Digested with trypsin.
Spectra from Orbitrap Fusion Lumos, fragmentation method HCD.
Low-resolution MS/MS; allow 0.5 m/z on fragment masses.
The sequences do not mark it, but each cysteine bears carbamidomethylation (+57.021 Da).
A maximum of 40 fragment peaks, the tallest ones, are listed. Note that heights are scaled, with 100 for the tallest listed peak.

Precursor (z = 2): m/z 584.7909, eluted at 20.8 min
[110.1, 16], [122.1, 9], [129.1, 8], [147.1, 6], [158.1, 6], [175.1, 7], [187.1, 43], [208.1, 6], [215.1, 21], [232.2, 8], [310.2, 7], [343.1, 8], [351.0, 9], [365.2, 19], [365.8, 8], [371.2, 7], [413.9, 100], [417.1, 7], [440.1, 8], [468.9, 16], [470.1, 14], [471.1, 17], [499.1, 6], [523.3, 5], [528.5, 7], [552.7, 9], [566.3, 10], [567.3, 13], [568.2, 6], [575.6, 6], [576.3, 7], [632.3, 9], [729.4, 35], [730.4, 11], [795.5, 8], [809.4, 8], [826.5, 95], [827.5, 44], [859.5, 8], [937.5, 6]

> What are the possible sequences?
DVQPPSQNAGR - 0.99

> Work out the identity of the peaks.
{"158.1": "y1-NH3+", "175.1": "y1+", "187.1": "a2+", "215.1": "b2+", "232.2": "y2+", "343.1": "b3+", "365.2": "y7++", "413.9": "y8++", "440.1": "b4+", "468.9": "y9-H2O++", "632.3": "y6+", "729.4": "y7+", "730.4": "y7+ iso1", "809.4": "y8-NH3+", "826.5": "y8+", "827.5": "y8+ iso1"}

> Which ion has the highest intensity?
It is y8++ at m/z 413.9: the last 8 residues (PPSQNAGR), charge 2+.

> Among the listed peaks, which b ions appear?
b2, b3 and b4.

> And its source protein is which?
RanBP2-type domain-containing protein (Tb10.70.1110, Q38B21), residues 358 to 368.